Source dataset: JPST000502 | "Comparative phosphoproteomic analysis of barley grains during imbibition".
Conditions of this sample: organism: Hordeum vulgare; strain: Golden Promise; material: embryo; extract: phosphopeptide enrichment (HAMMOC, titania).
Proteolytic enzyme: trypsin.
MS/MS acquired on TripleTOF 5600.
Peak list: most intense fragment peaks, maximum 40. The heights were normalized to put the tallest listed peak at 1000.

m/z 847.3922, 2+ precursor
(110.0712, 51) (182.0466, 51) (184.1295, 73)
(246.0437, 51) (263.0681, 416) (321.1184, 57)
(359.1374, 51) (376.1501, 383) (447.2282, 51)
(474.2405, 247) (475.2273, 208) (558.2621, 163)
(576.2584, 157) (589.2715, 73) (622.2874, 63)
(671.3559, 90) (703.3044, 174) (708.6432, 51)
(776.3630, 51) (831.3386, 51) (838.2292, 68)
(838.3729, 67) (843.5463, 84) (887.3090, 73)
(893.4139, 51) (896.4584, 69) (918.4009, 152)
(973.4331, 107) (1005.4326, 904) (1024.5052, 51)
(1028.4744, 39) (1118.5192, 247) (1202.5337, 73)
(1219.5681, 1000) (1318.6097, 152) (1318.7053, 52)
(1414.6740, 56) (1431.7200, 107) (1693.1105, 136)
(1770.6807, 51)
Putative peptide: DM[Oxidation]LVTISSQNDGQNR (very strong, 99%)
Modifications: oxidation on M2 | Chemical formula: C66H112N22O28S | Theoretical neutral mass: 1692.7737 Da | Mass error: -2.3 ppm | Intensity explained: 78% | Backbone bonds with an ion: 9 of 14 | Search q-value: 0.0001 | Order not shown by the fragments: D1-M2, S8-Q9, G12-R15
Identified fragments:
(110.0712, 51)(none) (182.0466, 51)(none) (184.1295, 73)(none)
(246.0437, 51)(none) (263.0681, 416)(b2) (321.1184, 57)(none)
(359.1374, 51)(none) (376.1501, 383)(b3) (447.2282, 51)(a4)
(474.2405, 247)(y4) (475.2273, 208)(b4) (558.2621, 163)(b5-H2O)
(576.2584, 157)(b5) (589.2715, 73)(y5) (622.2874, 63)(none)
(671.3559, 90)(b6-H2O) (703.3044, 174)(y6) (708.6432, 51)(none)
(776.3630, 51)(none) (831.3386, 51)(none) (838.2292, 68)(none)
(838.3729, 67)(parent-H2O++) (843.5463, 84)(none) (887.3090, 73)(none)
(893.4139, 51)(none) (896.4584, 69)(none) (918.4009, 152)(y8)
(973.4331, 107)(none) (1005.4326, 904)(y9) (1024.5052, 51)(none)
(1028.4744, 39)(none) (1118.5192, 247)(y10) (1202.5337, 73)(b11-H2O)
(1219.5681, 1000)(y11) (1318.6097, 152)(y12) (1318.7053, 52)(none)
(1414.6740, 56)(y13-NH3) (1431.7200, 107)(y13) (1693.1105, 136)(none)
(1770.6807, 51)(none)